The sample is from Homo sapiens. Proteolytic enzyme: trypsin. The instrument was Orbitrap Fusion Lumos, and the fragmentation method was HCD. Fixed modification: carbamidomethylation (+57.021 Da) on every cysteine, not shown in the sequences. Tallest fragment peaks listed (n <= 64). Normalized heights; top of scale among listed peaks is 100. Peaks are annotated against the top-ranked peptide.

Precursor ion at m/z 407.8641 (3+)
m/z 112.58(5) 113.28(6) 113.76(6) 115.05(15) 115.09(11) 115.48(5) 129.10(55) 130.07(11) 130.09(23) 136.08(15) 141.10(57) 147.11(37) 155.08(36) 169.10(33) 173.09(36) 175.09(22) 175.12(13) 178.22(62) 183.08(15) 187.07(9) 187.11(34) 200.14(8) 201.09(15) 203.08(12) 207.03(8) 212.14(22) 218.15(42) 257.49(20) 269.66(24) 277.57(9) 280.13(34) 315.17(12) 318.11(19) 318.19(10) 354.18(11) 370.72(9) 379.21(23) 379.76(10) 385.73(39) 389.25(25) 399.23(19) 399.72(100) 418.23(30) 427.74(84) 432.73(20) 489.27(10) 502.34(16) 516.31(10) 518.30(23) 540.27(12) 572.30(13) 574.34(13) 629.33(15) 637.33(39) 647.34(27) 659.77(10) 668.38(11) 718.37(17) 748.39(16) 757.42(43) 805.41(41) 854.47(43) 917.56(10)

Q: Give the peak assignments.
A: 147.11: y1 +K | 389.25: y2 +K(+114.04) | 518.30: y3 +E | 647.34: y4 +E | 718.37: y5 +A | 805.41: y6 +S | 203.08: b2 +MA | 318.11: b3 +D | 129.10: y1-H2O | 130.09: y1-NH3 | 629.33: y4-H2O | 315.17: y4-H2O²⁺ | 175.09: a2

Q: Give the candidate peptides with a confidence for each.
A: MADVSAEEK(+114.04)K - 99%

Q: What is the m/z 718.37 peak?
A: That's y5 at m/z 718.37, in other words the last 5 residues (AEEKK), charge 1+.

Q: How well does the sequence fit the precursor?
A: The theoretical value, m/z 407.8642, yields a relative error of -0.2 ppm.

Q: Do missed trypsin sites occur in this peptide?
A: Zero.

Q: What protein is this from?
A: Ubiquitin-associated domain-containing protein 1 (UBAC1, Q9BSL1), residues 103 to 112.